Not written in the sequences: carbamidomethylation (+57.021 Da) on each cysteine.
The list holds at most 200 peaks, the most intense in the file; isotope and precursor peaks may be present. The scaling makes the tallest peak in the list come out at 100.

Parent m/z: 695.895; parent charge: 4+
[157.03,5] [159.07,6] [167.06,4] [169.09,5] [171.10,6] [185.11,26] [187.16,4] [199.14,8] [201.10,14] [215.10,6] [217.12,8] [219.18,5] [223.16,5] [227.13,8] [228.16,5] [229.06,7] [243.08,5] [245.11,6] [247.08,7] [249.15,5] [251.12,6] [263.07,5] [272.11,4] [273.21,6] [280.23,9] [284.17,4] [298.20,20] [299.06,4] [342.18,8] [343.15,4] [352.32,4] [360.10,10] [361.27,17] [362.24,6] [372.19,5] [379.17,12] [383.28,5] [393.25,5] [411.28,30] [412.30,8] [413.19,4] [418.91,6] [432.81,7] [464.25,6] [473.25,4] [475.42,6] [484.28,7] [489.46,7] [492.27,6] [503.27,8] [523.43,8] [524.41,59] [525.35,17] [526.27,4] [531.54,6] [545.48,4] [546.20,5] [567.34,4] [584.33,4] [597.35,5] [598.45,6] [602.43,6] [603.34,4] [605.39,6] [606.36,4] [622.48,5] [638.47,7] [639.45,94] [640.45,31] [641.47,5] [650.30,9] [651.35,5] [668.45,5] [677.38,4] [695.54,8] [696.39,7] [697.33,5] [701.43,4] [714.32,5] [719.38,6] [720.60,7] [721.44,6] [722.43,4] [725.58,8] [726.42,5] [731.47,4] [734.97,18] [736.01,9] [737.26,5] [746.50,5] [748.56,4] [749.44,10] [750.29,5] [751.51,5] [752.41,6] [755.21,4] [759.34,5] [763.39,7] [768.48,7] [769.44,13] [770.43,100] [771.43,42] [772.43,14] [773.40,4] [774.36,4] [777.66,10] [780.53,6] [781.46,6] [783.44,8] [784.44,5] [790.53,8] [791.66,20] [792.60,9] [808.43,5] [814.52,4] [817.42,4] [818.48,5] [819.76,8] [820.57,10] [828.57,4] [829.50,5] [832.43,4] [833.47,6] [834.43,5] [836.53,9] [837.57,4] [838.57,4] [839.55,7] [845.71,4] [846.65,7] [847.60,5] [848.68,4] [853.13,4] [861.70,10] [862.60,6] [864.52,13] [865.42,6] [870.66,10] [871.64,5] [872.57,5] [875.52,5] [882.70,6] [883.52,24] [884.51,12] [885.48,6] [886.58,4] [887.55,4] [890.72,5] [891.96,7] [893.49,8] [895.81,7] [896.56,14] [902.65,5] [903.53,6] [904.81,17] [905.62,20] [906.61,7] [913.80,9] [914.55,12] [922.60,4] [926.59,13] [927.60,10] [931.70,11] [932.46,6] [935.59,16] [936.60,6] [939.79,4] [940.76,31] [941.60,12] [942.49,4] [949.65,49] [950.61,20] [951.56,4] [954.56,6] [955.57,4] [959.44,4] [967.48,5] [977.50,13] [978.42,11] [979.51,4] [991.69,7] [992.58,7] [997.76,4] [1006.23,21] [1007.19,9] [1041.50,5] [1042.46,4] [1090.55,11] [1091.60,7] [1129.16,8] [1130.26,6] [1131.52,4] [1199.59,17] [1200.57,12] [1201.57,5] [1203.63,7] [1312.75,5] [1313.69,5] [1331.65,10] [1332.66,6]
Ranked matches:
  K(+8.01)K(+8.01)DDFVDLLLQHIGTSAIMDLLLR(+10.01) - 0.99
Modifications: a heavy SILAC label on K1, a heavy SILAC label on K2 and a heavy SILAC label on R24
Elemental formula: C106[13C]18H208N24[15N]8O36S
Explained intensity: 44%
Protein's organism: Homo sapiens
Neutral mass: 2779.551 Da
Matched peaks: 185.11: y1, 273.21: b2, 280.23: y2-18, 298.20: y2, 411.28: y3, 412.30: y3 13C, 503.27: b4, 524.41: y4, 525.35: y4 13C, 639.45: y5, 640.45: y5 13C, 650.30: b5, 725.58: y13^2, 734.97: b12^2, 749.44: b6, 750.29: b6 13C, 770.43: y6, 771.43: y6 13C, 791.66: b13^2, 861.70: b15-18^2, 864.52: b7, 865.42: b7 13C, 870.66: b15^2, 883.52: y7, 884.51: y7 13C, 940.76: b17-18^2, 949.65: b17^2, 954.56: y8, 955.57: y8 13C, 977.50: b8, 1006.23: b18^2, 1041.50: y9, 1042.46: y9 13C, 1090.55: b9, 1091.60: b9 13C, 1129.16: b20^2, 1199.59: y11, 1200.57: y11 13C, 1203.63: b10, 1312.75: y12, 1331.65: b11, 1332.66: b11 13C

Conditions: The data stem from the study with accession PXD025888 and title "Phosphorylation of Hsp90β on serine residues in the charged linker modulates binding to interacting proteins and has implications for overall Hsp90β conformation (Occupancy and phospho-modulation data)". Species: Homo sapiens. Spectra from Orbitrap Fusion. Fragments were measured at unit resolution, so match them within 0.5 m/z.